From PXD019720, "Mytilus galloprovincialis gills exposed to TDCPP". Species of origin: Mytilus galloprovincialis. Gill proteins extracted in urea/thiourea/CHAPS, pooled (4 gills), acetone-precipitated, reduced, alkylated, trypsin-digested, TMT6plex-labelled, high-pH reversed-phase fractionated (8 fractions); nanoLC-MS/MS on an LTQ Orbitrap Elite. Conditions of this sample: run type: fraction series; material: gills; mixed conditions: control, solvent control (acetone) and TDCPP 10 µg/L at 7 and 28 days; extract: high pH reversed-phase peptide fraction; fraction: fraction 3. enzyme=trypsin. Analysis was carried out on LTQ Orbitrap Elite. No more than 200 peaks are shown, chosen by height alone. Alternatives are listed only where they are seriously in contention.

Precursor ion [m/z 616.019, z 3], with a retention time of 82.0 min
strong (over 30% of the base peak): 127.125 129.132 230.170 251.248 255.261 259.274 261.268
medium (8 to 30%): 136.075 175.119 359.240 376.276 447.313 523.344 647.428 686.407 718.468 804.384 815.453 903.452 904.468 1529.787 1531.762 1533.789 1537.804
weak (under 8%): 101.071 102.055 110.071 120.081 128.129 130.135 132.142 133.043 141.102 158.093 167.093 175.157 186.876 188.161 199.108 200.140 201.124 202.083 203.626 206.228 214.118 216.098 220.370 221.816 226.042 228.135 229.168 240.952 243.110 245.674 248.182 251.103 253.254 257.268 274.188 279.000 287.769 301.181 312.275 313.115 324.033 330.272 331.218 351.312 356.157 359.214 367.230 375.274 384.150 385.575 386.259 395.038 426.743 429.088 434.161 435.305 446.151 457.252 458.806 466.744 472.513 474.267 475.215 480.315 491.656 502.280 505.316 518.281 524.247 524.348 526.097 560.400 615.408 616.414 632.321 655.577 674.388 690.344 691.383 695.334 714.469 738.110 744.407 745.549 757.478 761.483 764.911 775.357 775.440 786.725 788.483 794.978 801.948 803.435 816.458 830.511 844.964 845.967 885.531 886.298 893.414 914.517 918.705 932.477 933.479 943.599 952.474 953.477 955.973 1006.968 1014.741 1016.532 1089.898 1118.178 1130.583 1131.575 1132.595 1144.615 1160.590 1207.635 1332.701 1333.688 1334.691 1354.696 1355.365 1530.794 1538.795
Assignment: (+229.16)-EK(+229.16)NIVNSEDLAR - good, 90%
Monoisotopic mass: 1845.0362 Da; Protein: phenylalanine--tRNA ligase (MGAL_10B027960, A0A8B6EBF2); Order not fixed by the main ion series: S7-E8, L10-A11
What each peak is: 127.125 = reporter ion | 129.132 = reporter ion | 230.170 = intact tag | 175.119 = y1 | 359.240 = y3 | 804.384 = y7 | 903.452 = y8 | 744.407 = b9^2 | 1016.532 = y9 | 359.214 = b1 | 1130.583 = y10 | 830.511 = b3 | 158.093 = y1-NH3 | 128.129 = reporter ion | 474.267 = y4 | 102.055 = imm E | 943.599 = b4 | 130.135 = reporter ion | 690.344 = y6 | 331.218 = a1